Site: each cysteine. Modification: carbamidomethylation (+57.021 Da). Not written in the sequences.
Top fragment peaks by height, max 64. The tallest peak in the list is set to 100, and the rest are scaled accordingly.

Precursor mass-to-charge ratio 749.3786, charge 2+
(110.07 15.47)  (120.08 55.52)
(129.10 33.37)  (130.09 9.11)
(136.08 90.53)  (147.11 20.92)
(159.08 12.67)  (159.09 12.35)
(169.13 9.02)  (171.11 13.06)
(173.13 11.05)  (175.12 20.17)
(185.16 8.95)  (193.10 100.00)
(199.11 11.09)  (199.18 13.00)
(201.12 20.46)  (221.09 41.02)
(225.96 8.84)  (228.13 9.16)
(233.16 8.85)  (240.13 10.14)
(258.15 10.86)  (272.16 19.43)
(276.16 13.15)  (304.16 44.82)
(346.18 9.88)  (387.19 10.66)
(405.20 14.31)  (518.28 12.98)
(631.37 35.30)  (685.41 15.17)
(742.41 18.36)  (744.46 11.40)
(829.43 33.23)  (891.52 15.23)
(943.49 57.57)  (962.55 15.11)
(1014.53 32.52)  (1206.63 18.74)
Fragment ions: 120.08 Imm-F; 129.10 y1-H2O; 130.09 y1-NH3; 136.08 Imm-Y; 147.11 y1; 193.10 a2; 221.09 b2; 258.15 y2-H2O; 276.16 y2; 387.19 y3-H2O; 405.20 y3; 518.28 y4; 631.37 y5; 744.46 y6; 891.52 y7; 962.55 y8; 1206.63 y10
Potential peptides:
  GYADEAFILIEEK, confident
Elemental formula: C69H104N14O23
Theoretical neutral mass: 1496.7399 Da
Precursor mass error: +1.8 ppm
Organism: Solanum lycopersicum
Another precursor seems to contribute: SAIMTTADTLNLANSPILDER [z=3] - 159.08 b2; 175.12 y1; 272.16 b3; 304.16 y2; 742.41 y6; 943.49 y8; 1014.53 y9

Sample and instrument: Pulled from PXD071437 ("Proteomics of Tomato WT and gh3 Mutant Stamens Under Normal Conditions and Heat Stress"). The sample under study is from Solanum lycopersicum. Proteomes of tomato Micro-Tom wild type and gh3 mutant stamens are compared. Stamens from 10 mm buds were sampled under normal conditions and after 5 days of heat stress. The design tests genotype and heat effects. Sample details: strain: Micro-Tom; material: stamens from 10 mm floral buds. Protease used: trypsin. Acquisition was done on Q Exactive.